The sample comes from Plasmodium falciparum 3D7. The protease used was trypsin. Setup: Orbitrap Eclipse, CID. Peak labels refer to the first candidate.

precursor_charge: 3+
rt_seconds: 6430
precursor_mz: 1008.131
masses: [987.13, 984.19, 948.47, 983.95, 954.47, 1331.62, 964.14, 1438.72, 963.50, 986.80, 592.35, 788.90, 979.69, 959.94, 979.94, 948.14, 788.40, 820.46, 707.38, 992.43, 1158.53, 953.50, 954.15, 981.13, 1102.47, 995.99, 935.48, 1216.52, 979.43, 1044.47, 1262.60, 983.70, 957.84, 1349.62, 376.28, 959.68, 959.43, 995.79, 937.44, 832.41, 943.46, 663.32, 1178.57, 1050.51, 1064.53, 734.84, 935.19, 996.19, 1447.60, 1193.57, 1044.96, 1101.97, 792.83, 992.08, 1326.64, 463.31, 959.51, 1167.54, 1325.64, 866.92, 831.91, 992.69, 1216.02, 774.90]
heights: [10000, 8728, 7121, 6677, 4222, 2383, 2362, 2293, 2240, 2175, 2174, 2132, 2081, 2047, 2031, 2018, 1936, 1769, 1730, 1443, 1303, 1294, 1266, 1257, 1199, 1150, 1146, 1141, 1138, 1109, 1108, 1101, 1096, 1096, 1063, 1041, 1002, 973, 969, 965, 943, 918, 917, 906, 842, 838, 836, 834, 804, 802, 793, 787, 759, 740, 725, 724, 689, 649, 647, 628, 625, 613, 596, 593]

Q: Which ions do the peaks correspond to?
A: 376.28 is y1, 463.31 is y2, 592.35 is y3, 707.38 is y4, 788.40 is b11^2, 788.90 is b11^2 M+1, 792.83 is y11^2, 820.46 is y5, 831.91 is b12^2, 832.41 is b12^2 M+1, 935.48 is y6, 937.44 is b6, 979.94 is b14^2, 986.80 is precursor-64^3, 1050.51 is b7, 1064.53 is y7, 1101.97 is b16^2, 1102.47 is b16^2 M+1, 1178.57 is b8, 1193.57 is y8, 1216.02 is b18^2, 1216.52 is b18^2 M+1, 1262.60 is y9-98, 1325.64 is b9, 1326.64 is b9 M+1, 1349.62 is y10-98, 1438.72 is b10, 1447.60 is y10

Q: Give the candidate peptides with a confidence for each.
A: [+229.1629]-EGPNM[+15.9949]YIQFLHSS[+79.9663]EEDIDESK[+229.1629]
Assignment confidence: good
Other candidates: none found

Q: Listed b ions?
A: b6, b7, b8, b9, b10, b11, b12, b14, b16 and b18.